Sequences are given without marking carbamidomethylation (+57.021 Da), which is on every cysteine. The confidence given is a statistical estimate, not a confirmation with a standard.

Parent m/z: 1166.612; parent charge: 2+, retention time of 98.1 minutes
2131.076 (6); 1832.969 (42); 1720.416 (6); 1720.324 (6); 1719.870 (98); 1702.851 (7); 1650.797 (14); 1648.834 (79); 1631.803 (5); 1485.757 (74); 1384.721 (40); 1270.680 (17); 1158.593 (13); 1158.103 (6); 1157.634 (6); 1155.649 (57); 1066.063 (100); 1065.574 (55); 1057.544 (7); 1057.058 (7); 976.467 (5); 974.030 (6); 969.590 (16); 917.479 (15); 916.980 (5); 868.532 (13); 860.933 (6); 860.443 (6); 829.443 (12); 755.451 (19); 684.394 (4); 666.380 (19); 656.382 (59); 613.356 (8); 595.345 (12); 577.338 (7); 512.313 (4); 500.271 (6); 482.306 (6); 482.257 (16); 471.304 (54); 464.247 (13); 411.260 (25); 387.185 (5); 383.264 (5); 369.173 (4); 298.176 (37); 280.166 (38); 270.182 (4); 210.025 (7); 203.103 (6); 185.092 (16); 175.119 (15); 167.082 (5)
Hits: {"TTPSIIAYTNDGETLVGQPAKR": 0.99}
Modifications: none
Elemental formula: C101H166N28O35
Monoisotopic mass: 2331.2070 Da
Intensity explained: 79%
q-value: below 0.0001
Protein: Chaperone protein DnaK (dnaK, Q9HV43)
Protein's organism: Pseudomonas aeruginosa
Identified fragments: y1 175.12, b2-H2O 185.09, b2 203.10, int. LVG 270.18, int. PSI-H2O 280.17, int. PSI 298.18, b4-H2O 369.17, b4 387.19, int. PSII 411.26, y4 471.30, b5-H2O 482.26, b5 500.27, b6-H2O 595.35, b6 613.36, y6 656.38, b7-H2O 666.38, b7 684.39, y7 755.45, b8-H2O 829.44, y16(2+) 860.44, y8 868.53, y17(2+) 916.98, y9 969.59, y20-NH3(2+) 1057.06, y20(2+) 1065.57, y11 1155.65, parent-NH3(2+) 1158.10, y12 1270.68, y13 1384.72, y14 1485.76, y15-NH3 1631.80, y15 1648.83, y16-NH3 1702.85, y16 1719.87, y17 1832.97

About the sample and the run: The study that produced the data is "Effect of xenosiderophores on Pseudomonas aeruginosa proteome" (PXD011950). The sample originates from Pseudomonas aeruginosa PAO1. Proteins were subjected to digestion with trypsin. The measurements were made on Q Exactive.